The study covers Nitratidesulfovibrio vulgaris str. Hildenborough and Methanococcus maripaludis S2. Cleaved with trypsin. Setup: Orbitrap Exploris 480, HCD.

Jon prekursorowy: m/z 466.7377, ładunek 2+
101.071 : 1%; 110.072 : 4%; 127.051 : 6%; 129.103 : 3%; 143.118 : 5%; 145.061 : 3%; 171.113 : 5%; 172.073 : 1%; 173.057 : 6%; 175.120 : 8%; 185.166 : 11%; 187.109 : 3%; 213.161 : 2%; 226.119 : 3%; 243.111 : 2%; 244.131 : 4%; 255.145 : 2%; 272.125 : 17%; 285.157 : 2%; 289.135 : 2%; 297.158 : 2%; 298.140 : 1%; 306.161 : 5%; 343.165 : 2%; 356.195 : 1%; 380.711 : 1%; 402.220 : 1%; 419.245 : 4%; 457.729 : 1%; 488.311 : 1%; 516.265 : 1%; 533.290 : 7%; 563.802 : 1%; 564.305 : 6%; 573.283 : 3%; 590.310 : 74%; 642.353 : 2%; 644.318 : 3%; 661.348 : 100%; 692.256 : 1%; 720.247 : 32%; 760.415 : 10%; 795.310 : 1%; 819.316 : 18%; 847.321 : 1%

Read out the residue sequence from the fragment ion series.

The uncharged mass of the precursor at m/z 466.7377 (2+) is 931.461 Da.

y ladder (C-terminus first), start = water + proton (19.018):
y1 175.120: +156.102 = R
y2 306.161: +131.041 = M
y3 419.245: +113.084 = L/I
y4 533.290: +114.045 = N
y5 590.310: +57.020 = G
y6 661.348: +71.038 = A
y7 760.415: +99.067 = V
Intact peptide (MH+) less the final y ion: 172.05 = a gap (could be D + G, in either order)

b series, reading in from the N-terminus, initial value a proton (1.007):
b2 173.057: +172.050 = a gap (could be D + G, in either order)
b3 272.125: +99.068 = V
b4 343.165: +71.040 = A

Partial sequence: [172.050]VAGNLMR. L = Leu or Ile.

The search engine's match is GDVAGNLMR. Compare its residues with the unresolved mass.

Gap 172.050 -> GD (172.048)
Calculated mass 931.455 Da; observed 931.461 Da.

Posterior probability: 99%
Labelled peaks: 143.118 = internal-VA-CO; 145.061 = a2; 171.113 = internal-VA; 172.073 = internal-GN; 173.057 = b2; 175.120 = y1; 243.111 = internal-AGN; 244.131 = a3; 272.125 = b3; 285.157 = internal-GNL; 289.135 = y2-NH3; 306.161 = y2; 343.165 = b4; 356.195 = internal-AGNL; 380.711 = y7^2+; 402.220 = y3-NH3; 419.245 = y3; 457.729 = precursor-H2O^2+; 516.265 = y4-NH3; 533.290 = y4; 573.283 = y5-NH3; 590.310 = y5; 644.318 = y6-NH3; 661.348 = y6; 760.415 = y7